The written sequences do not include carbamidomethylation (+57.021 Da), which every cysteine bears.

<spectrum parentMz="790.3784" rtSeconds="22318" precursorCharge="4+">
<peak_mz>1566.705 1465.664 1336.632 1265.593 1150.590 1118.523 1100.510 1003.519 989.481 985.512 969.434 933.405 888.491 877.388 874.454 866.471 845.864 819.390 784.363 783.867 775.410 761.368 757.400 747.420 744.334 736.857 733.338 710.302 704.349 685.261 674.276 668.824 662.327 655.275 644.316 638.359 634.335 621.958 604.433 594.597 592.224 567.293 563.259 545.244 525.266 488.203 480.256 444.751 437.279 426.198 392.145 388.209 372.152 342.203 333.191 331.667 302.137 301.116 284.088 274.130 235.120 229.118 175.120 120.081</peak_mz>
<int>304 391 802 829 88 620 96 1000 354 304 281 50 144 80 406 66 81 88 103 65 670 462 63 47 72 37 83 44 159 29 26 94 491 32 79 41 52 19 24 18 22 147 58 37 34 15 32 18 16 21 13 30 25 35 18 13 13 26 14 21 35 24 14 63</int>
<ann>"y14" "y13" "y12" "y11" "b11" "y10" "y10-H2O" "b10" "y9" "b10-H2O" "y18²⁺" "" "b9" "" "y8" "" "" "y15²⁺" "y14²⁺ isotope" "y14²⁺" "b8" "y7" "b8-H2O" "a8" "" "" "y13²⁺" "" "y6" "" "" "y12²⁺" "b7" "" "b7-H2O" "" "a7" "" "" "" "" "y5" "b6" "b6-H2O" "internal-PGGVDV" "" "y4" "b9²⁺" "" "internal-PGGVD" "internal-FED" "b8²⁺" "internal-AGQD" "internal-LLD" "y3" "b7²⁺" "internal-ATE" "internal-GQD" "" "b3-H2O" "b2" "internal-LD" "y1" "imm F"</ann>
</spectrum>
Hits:
1) HPGGVDVLLDFAGQDATEAFEDIGHSFSAR, probability 99%
PTMs: none | Monoisotopic mass: 3157.4741 Da | Bond coverage: 22 of 29 | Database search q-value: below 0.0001 | Observed mass: 3157.484 Da | Residues the ladder does not order: H1-P2, G3-D6, G13-D15, S28-A29

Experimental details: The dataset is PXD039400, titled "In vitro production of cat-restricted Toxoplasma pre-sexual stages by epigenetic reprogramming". The study covers Homo sapiens and Toxoplasma gondii RH. Conditions of this sample: strain: RH AP2XII-1 mAID / AP2XI-2 mAID; material: infected human foreskin fibroblast cells; genotype: AP2XII-1 and AP2XI-2 conditional double knockdown (auxin-inducible degron); treatment: indole-3-acetic acid (AP2 depletion); time: 48 h; medium: DMEM with 10% fetal bovine serum. The proteins were cleaved with trypsin. The instrument used was Q Exactive HF.